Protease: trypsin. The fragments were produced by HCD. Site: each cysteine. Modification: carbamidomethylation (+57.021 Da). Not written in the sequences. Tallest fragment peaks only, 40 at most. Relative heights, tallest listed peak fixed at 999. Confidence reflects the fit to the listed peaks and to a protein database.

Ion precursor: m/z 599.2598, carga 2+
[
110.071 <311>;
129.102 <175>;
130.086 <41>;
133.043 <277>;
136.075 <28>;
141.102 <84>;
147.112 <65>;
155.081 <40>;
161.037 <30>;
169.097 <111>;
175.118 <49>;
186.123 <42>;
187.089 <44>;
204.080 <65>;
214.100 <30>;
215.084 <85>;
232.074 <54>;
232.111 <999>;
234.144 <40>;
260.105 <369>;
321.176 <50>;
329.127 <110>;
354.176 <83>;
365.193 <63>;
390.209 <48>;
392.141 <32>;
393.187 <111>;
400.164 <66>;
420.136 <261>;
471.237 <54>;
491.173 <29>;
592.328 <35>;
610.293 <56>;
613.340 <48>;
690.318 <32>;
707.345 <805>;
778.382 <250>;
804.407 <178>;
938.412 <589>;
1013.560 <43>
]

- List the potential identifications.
  CVCAPGYGGTR, high

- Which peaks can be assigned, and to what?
  a1 at 133.043; immonium Y at 136.075; int(AP-CO) at 141.102; int(PG) at 155.081; int(AP) at 169.097; y1 at 175.118; int(CA-CO) at 204.080; int(CA) at 232.074; a2 at 232.111; b2 at 260.105; int(CAP) at 329.127; y7^2 at 354.176; y4 at 390.209; a3 at 392.141; b3 at 420.136; b4 at 491.173; y6 at 610.293; y7-NH3 at 690.318; y7 at 707.345; y8 at 778.382; y9 at 938.412